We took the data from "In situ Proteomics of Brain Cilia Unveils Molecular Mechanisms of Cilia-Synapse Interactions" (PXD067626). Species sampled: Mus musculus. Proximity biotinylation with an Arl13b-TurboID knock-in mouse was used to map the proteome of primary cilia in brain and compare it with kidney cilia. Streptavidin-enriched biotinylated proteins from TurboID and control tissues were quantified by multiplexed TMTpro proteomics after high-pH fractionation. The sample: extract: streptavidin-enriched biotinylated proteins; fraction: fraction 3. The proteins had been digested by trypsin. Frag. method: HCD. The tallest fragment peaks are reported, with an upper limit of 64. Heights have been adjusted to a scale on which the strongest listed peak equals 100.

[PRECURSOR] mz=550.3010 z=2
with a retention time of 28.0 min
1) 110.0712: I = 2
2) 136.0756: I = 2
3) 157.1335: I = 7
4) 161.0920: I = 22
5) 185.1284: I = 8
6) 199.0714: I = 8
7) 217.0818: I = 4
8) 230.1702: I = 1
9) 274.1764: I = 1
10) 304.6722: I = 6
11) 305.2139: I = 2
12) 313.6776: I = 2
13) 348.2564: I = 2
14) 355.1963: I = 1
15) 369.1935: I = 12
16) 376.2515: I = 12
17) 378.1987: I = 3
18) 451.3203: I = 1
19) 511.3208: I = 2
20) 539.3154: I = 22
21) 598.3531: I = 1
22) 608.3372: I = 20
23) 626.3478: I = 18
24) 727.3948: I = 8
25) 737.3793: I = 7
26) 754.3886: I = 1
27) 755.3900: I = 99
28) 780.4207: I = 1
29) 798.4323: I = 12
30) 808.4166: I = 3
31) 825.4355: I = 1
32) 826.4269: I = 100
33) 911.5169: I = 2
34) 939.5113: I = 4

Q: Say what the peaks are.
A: 136.08 (immonium Y), 157.13 (int. AL-CO), 161.09 (y2), 185.13 (int. AL), 199.07 (int. SE-H2O), 217.08 (int. SE), 274.18 (y3), 305.21 (intact tag), 348.26 (a1), 376.25 (b1), 511.32 (a2), 539.32 (b2), 598.35 (a3), 608.34 (b3-H2O), 626.35 (b3), 727.39 (a4), 737.38 (b4-H2O), 755.39 (b4), 798.43 (a5), 808.42 (b5-H2O), 826.43 (b5), 911.52 (a6), 939.51 (b6)

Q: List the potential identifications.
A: [+304.2071]-AYSEALAA [high]

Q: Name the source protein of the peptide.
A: Pyruvate carboxylase, mitochondrial (Pc, Q05920), residues 220 to 227 (not unique: other genes encoding it, 1).

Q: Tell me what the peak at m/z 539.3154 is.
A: Assignment for m/z 539.3154: b2, i.e. the first 2 residues (AY), charge 1+.